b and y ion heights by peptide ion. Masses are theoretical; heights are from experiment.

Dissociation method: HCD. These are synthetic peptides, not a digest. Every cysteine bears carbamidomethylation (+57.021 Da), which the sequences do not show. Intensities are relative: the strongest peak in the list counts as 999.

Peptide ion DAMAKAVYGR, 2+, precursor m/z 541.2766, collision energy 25
565.309;999[y5] 448.245;813[y8²⁺] 483.763;679[y9²⁺] 693.404;673[y6] 318.112;579[b3] 764.441;481[y7]
389.149;404[b4] 494.272;333[y4] 395.204;216[y3] 588.281;183[b6] 382.724;182[y7²⁺] 347.206;162[y6²⁺]
187.071;153[b2] 687.349;131[b7] 175.119;122[y1] 895.482;88[y8] 517.244;71[b5] 232.140;49[y2]

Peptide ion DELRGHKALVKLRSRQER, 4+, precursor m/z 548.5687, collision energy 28
418.722;999[b7²⁺] 678.415;748[y11²⁺] 673.052;676[b17³⁺] 454.241;530[b8²⁺] 642.897;496[y10²⁺] 495.311;471[y12³⁺]
175.119;327[y1] 586.355;276[y9²⁺] 708.342;228[b6] 510.783;189[b9²⁺] 536.820;165[y8²⁺] 649.733;144[y16³⁺]
452.613;117[y11³⁺] 560.004;109[y14³⁺] 354.675;82[b6²⁺] 742.463;81[y12²⁺] 428.933;62[y10³⁺] 245.077;59[b2]
587.352;53[b15³⁺] 338.180;50[y5²⁺] 472.773;42[y7²⁺]

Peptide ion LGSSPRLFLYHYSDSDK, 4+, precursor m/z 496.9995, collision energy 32
624.636;999[y16³⁺] 714.294;471[y6] 426.180;312[y7²⁺] 349.172;255[y3] 858.483;248[b8] 147.113;228[y1]
551.231;228[y5] 851.353;201[y7] 605.628;174[y15³⁺] 171.113;116[b2] 262.140;70[y2] 1014.416;64[y8]
464.199;58[y4] 507.712;57[y8²⁺] 820.907;47[y13²⁺] 547.607;34[y13³⁺] 576.618;30[y14³⁺] 598.331;26[b6]
971.567;20[b9] 1134.631;19[b10] 1127.500;17[y9] 564.254;15[y9²⁺] 694.330;14[y11²⁺] 429.745;11[b8²⁺]
637.788;11[y10²⁺]

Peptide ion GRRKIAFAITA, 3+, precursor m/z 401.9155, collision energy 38
450.780;999[b8²⁺] 191.103;414[y2] 415.261;362[b7²⁺] 507.322;227[b9²⁺] 900.553;104[b8] 370.231;81[b3]
341.727;72[b6²⁺] 829.516;39[b7] 249.667;32[b4²⁺] 498.326;25[b4] 214.130;24[b2] 682.447;22[b6]
557.846;19[b10²⁺]

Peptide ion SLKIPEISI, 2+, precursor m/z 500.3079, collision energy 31
219.134;999[y2] 668.398;695[b6] 442.302;608[b4] 132.102;509[y1] 201.123;312[b2] 781.482;308[b7]
558.313;173[y5] 329.218;139[b3] 799.492;116[y7] 868.514;98[b8] 332.218;77[y3]

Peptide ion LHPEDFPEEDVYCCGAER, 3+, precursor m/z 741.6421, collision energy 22
915.345;999[y7] 752.281;661[y6] 605.257;558[b10²⁺] 458.176;409[y7²⁺] 1209.506;395[b10] 739.341;380[b6]
592.251;326[y5] 1308.574;242[b11] 654.791;222[b11²⁺] 432.220;154[y4] 376.644;143[y6²⁺] 965.436;128[b8]
1129.440;113[y9] 251.150;102[b2] 736.322;85[b12²⁺] 1014.413;82[y8] 742.793;79[y12²⁺] 547.743;76[b9²⁺]
507.710;76[y8²⁺] 986.888;73[y16²⁺] 1094.479;57[b9] 304.162;56[y2] 1471.638;56[b12] 483.222;54[b8²⁺]
175.119;52[y1] 418.701;46[b7²⁺] 816.327;39[y13²⁺] 816.338;39[b13²⁺] 1258.483;39[y10] 375.199;35[y3]
960.382;30[b16²⁺] 296.629;27[y5²⁺] 629.745;24[y10²⁺] 565.224;18[y9²⁺] 1387.525;16[y11] 896.353;15[b14²⁺]
1024.904;15[b17²⁺] 836.394;14[b7] 1631.646;10[y13] 1631.668;10[b13] 924.864;9[b15²⁺] 477.246;8[b4]

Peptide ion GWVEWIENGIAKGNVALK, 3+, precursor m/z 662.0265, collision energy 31
244.108;999[b2] 821.452;684[y15²⁺] 756.930;597[y14²⁺] 870.986;428[y16²⁺] 663.891;396[y13²⁺] 607.349;247[y12²⁺]
800.499;138[y8] 343.176;135[b3] 1213.690;119[y12] 147.113;117[y1] 601.367;111[y6] 542.827;101[y11²⁺]
1084.647;91[y11] 970.604;85[y10] 260.197;75[y2] 729.462;66[y7] 472.219;59[b4] 331.234;44[y3]
1326.774;42[y13] 913.583;29[y9] 658.298;21[b5] 692.356;13[b12²⁺]

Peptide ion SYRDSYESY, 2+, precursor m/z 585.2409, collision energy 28
269.113;999[y2] 182.081;957[y1] 901.369;768[b7] 988.401;333[b8] 772.326;270[b6] 251.103;111[b2]
609.263;86[b5] 451.188;68[b7²⁺] 494.704;67[b8²⁺] 522.231;39[b4] 407.204;39[b3] 919.379;32[y7]
398.156;19[y3] 386.667;14[b6²⁺] 561.219;5[y4] 305.135;4[b5²⁺] 1082.443;2[y8]